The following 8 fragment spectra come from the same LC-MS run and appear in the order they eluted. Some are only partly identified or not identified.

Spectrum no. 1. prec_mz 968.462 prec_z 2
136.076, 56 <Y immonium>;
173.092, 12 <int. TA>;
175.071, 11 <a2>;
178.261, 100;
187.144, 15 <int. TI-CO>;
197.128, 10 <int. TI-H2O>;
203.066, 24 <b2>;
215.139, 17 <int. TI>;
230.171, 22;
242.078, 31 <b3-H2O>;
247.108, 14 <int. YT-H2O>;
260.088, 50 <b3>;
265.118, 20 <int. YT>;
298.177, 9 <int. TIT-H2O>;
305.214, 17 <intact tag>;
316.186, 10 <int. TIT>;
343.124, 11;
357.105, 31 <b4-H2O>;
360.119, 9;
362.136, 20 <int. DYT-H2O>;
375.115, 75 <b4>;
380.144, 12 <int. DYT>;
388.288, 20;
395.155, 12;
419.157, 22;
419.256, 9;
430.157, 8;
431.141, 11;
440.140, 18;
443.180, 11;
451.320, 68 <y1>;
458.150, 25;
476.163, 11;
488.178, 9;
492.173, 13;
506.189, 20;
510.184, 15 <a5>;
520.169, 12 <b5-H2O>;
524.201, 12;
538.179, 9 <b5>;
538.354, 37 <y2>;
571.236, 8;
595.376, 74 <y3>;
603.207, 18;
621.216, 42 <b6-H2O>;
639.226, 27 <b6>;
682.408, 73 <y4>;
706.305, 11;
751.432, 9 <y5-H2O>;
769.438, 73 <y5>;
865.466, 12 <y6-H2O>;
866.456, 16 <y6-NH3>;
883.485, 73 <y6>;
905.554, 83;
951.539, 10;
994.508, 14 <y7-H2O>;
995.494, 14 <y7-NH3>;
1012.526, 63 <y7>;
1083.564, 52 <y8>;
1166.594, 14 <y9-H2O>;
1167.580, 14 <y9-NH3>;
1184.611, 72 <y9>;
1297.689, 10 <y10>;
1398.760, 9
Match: DSGDYTITAENSSGSK[+304.2071]
Reliability: high

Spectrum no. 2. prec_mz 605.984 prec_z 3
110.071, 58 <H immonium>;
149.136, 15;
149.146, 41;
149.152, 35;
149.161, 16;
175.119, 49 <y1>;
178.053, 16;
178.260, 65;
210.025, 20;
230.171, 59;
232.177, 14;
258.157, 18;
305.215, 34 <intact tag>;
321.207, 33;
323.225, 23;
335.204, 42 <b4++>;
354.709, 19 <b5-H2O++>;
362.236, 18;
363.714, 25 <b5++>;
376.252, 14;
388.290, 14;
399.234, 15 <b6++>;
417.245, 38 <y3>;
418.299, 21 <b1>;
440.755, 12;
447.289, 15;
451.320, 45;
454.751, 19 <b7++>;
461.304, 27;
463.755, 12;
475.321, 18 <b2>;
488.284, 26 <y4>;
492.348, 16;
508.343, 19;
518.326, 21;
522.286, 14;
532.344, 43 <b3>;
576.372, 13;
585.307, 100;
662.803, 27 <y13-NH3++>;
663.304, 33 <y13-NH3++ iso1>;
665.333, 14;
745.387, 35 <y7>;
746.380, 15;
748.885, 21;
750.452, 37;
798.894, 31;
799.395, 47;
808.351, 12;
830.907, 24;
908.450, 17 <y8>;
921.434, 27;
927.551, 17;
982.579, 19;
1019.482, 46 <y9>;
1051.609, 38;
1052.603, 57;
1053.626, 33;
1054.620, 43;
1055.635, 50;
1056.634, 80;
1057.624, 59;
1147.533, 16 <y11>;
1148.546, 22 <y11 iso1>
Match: [+304.2071]-IGGHGAE[-18.0106]YGAEALER
Reliability: fairly high

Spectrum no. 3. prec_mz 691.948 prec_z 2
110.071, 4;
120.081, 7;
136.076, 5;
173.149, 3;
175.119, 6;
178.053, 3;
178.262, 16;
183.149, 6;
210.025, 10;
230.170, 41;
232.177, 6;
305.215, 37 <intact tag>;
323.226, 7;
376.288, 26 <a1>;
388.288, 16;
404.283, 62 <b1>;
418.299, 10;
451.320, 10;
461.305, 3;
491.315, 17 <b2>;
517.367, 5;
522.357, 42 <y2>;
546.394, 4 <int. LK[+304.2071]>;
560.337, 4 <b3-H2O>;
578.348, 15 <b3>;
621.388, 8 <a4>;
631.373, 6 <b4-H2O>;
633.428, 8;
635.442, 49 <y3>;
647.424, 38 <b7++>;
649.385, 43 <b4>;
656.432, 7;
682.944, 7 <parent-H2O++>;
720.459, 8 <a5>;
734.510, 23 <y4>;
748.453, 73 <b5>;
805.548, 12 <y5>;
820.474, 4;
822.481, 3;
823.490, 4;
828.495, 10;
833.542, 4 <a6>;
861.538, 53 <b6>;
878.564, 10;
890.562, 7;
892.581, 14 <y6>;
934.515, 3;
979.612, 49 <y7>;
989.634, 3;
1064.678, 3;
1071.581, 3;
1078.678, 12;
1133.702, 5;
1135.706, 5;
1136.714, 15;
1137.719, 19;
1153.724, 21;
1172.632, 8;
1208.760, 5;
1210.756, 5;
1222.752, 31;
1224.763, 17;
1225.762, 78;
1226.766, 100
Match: [+304.2071]-VSSAVLK[+304.2071]A
Reliability: high

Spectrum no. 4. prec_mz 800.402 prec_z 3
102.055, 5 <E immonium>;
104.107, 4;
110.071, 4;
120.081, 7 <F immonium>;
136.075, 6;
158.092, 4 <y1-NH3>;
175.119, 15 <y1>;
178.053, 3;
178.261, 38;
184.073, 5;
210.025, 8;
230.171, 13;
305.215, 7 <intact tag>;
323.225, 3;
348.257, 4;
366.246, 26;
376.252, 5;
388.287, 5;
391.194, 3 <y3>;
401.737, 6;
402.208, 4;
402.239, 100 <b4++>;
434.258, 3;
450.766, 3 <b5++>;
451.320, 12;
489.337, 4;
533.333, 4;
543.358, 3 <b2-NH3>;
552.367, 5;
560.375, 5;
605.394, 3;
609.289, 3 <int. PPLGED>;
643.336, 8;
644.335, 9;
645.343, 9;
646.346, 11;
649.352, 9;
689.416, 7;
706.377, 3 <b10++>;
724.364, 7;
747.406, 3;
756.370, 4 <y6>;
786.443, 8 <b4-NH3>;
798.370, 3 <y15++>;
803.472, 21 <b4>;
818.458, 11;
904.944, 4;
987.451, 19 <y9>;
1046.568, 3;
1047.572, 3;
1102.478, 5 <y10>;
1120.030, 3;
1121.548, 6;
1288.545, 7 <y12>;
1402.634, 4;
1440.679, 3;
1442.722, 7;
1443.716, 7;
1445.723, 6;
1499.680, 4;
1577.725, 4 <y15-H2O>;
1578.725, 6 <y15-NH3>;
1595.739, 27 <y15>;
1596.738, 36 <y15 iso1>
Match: [+304.2071]-RVQDPPLGEDGSSAFFSER selected as M+1
Reliability: high

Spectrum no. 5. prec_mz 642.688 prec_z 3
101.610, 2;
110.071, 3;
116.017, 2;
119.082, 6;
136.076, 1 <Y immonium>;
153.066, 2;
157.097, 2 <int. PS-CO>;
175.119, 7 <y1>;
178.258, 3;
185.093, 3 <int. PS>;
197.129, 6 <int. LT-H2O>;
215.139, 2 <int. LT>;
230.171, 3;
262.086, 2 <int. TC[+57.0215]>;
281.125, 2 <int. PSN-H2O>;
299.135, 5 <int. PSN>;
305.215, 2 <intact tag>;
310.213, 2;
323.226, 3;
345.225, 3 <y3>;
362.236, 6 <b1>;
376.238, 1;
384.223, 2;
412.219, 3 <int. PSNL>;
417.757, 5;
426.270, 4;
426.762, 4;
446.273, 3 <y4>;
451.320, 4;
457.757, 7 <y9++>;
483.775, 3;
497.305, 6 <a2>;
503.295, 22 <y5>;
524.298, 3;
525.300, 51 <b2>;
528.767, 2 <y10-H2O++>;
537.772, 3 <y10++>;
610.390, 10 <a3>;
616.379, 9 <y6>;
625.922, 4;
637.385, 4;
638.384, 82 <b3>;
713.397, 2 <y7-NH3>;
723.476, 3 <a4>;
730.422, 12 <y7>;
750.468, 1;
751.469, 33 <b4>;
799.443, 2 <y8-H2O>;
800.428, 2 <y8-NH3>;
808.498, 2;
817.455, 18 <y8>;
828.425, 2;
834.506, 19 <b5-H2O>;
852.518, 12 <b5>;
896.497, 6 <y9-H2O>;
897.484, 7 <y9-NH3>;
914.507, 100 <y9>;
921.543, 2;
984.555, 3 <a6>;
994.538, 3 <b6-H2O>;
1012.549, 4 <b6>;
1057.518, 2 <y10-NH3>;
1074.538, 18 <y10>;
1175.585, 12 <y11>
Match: [+304.2071]-GYILTC[+57.0215]PSNLGTGLR
Reliability: high

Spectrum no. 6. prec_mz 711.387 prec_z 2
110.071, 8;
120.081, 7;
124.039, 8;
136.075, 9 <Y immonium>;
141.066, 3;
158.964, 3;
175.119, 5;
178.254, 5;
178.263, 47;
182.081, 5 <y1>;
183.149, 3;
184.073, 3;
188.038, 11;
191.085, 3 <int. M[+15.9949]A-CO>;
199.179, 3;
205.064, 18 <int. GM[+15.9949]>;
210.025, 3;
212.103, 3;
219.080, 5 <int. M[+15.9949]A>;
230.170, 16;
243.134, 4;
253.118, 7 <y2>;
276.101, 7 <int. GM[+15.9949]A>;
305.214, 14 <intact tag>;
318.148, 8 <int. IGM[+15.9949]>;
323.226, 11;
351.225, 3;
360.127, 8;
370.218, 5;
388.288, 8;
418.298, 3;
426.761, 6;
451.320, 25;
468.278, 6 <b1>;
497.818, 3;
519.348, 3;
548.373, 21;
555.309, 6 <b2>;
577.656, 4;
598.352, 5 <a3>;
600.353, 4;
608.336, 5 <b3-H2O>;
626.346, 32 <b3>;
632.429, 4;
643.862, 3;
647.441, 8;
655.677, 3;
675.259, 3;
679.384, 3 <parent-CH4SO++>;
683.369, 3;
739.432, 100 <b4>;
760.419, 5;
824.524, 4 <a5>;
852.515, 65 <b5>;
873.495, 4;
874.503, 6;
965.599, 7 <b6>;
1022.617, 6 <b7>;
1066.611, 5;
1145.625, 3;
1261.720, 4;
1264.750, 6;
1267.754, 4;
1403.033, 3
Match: [+304.2071]-YSALIIGM[+15.9949]AY
Reliability: high

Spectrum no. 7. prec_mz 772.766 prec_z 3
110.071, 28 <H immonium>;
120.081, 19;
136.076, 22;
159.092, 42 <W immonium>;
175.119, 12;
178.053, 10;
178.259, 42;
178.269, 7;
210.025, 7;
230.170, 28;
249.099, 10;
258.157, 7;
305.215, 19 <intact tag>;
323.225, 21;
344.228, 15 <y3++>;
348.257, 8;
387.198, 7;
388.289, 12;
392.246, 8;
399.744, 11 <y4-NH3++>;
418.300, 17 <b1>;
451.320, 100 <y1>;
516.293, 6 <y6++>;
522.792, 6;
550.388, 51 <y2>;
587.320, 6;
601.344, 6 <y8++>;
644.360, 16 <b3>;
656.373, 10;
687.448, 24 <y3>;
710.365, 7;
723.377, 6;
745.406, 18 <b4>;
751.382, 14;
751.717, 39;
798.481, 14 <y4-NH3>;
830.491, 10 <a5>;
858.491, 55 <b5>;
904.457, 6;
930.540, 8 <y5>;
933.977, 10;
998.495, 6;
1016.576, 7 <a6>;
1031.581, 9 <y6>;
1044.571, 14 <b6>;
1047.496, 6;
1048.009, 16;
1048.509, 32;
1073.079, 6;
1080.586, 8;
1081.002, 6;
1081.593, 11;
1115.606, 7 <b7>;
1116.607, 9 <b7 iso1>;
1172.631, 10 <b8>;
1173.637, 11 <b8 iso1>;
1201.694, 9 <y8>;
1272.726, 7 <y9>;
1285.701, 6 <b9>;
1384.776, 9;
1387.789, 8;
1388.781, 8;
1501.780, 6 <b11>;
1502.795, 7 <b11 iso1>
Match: [+304.2071]-LED[-18.0106]TLWAGLTDQHVK[+304.2071]
Reliability: low
Other candidates: [+304.2071]-LE[-18.0106]DTLWAGLTDQHVK[+304.2071] - low
The site of the modification is ambiguous.

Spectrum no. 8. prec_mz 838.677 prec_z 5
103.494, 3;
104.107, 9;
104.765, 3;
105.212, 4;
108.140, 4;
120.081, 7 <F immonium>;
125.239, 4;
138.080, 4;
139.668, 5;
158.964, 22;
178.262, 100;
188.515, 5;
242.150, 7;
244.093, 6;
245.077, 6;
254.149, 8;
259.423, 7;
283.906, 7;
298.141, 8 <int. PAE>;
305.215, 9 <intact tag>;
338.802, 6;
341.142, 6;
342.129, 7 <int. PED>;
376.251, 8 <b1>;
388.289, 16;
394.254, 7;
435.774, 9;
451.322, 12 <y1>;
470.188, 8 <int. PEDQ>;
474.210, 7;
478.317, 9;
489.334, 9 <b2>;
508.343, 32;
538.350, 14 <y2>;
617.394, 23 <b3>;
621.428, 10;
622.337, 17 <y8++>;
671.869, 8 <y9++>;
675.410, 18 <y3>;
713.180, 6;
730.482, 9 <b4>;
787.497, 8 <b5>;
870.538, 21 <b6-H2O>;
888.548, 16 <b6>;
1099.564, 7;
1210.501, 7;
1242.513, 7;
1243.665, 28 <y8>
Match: [+304.2071]-ALQLGTLFSPAEALK[+304.2071]VGVVDEVVPEDQVHSK[+304.2071] selected as M+1
Reliability: fairly high

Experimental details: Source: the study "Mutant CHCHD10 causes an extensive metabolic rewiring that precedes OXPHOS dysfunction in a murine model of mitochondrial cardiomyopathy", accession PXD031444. The specimen is from Mus musculus. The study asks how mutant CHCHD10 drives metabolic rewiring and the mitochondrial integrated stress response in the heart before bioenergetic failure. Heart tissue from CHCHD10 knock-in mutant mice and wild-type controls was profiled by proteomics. Experimental condition: material: heart. The protein sample was treated with trypsin for digestion. Spectra from Orbitrap Fusion Lumos, fragmentation method HCD.